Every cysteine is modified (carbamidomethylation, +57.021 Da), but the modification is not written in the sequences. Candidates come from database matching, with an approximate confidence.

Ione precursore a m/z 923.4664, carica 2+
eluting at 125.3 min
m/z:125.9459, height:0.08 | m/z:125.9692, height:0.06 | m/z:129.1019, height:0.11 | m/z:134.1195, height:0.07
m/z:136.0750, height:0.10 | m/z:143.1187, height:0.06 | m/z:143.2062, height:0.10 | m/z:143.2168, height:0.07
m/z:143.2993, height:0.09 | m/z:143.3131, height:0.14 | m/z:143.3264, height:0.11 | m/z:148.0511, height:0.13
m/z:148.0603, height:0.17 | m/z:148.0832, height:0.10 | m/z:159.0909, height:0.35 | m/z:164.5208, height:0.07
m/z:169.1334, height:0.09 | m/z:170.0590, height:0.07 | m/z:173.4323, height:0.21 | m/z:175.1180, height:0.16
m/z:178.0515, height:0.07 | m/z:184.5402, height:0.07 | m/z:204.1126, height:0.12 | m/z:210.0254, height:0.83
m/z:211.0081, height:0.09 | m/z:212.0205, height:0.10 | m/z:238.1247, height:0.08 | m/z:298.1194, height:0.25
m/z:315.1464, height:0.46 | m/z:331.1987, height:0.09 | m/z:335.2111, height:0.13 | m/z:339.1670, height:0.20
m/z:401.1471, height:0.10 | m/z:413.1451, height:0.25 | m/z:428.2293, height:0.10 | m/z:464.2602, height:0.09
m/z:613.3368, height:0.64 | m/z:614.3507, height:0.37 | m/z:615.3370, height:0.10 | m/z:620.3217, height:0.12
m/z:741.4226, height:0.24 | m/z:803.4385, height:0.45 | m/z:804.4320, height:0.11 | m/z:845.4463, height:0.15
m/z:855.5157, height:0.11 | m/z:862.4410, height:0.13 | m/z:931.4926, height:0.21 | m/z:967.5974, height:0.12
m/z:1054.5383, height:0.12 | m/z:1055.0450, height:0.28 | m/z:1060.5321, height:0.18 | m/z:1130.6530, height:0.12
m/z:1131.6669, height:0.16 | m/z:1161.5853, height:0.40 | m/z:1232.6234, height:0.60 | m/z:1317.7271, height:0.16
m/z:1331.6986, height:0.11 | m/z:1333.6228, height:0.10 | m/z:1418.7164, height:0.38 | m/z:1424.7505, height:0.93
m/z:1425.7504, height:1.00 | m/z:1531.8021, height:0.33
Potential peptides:
* WQLSVATEQPELEGPR(+6) - fairly confident
Elemental formula: C75[13C]6H126N22O27 | Theoretical neutral mass: 1844.9364 Da | Matched intensity: 31% | Backbone bonds with an ion: 10 of 15 | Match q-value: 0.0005 | Species: Homo sapiens | Neutral mass: 1844.918 Da
Identified fragments: y3 at 335.2111 | y4 at 464.2602 | y7 at 803.4385 | y8 at 931.4926 | y9 at 1060.5321 | y10 at 1161.5853 | y11 at 1232.6234 | y12 at 1331.6986 | y13 at 1418.7164 | y14 at 1531.8021 | b2 at 315.1464 | b3 at 428.2293 | b2-NH3 at 298.1194 | immonium W at 159.0909

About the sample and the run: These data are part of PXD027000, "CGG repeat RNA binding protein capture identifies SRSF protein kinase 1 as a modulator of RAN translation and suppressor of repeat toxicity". Source organism: Homo sapiens. The study captures proteins bound to CGG repeat RNA inside cells to find regulators of repeat-associated non-AUG (RAN) translation in FXTAS. HEK293T cells were SILAC-labelled, with light cells expressing a PP7-tagged AUG-nLuc control RNA, medium cells a CGG100 repeat RNA and heavy cells a GGGGCC70 repeat RNA. Tagged RNAs were pulled down via FLAG-tagged PP7 coat protein under basal conditions or after thapsigargin-induced stress, in two independent experiments. Experimental condition: strain: HEK293T; material: cells; extract: FLAG pull-down of PP7-tagged RNA. Digested with trypsin. Instrument and fragmentation method: Orbitrap Fusion, HCD.